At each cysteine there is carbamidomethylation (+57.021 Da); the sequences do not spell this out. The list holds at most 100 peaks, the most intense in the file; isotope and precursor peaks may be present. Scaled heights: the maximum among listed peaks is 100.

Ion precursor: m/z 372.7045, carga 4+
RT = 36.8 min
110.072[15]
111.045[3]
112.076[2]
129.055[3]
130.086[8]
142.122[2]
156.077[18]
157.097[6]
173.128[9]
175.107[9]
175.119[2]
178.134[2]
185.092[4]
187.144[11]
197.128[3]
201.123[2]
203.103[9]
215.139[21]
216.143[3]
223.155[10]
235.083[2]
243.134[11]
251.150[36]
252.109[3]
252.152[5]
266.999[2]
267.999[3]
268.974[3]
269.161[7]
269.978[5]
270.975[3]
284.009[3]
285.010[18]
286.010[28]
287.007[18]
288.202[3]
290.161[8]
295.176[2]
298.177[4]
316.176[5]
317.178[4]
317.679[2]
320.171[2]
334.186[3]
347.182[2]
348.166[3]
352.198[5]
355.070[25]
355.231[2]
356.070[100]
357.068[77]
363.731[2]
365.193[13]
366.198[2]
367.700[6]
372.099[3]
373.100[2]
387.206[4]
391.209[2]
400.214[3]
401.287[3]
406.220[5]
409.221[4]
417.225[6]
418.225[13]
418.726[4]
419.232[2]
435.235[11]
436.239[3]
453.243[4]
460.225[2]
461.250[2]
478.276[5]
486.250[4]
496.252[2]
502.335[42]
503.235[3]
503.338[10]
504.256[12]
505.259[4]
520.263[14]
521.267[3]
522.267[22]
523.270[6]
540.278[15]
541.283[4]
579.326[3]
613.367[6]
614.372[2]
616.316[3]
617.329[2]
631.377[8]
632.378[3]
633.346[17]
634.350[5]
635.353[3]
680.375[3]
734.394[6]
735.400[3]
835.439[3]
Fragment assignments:
110.07  immonium H
156.08  y1
223.16  a2
251.15  b2
252.15  b2 M+1
269.16  y2
334.19  b3-H2O
352.20  b3
365.19  internal LNH
366.20  internal LNH M+1
367.70  y6²⁺
406.22  y3
409.22  y7-H2O²⁺
418.23  y7²⁺
418.73  y7²⁺ M+1
435.24  b4-H2O
436.24  b4-H2O M+1
453.24  b4
478.28  internal LNHL
503.24  y4-NH3
520.26  y4
521.27  y4 M+1
522.27  b5-H2O
523.27  b5-H2O M+1
540.28  b5
541.28  b5 M+1
616.32  y5-NH3
633.35  y5
634.35  y5 M+1
635.35  y5 M+2
734.39  y6
735.40  y6 M+1
835.44  y7
First choice: HLTTSITTLNHLH
Probability correct: 99%
Elemental formula: C65H106N20O20
Calculated monoisotopic mass: 1486.7892 Da
Mass error: -0.2 ppm
Explained intensity: 33%
Bond coverage: 11 of 12
Species: Homo sapiens
Observed mass: 1486.789 Da

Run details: The sample comes from Homo sapiens. Fragmentation | HCD.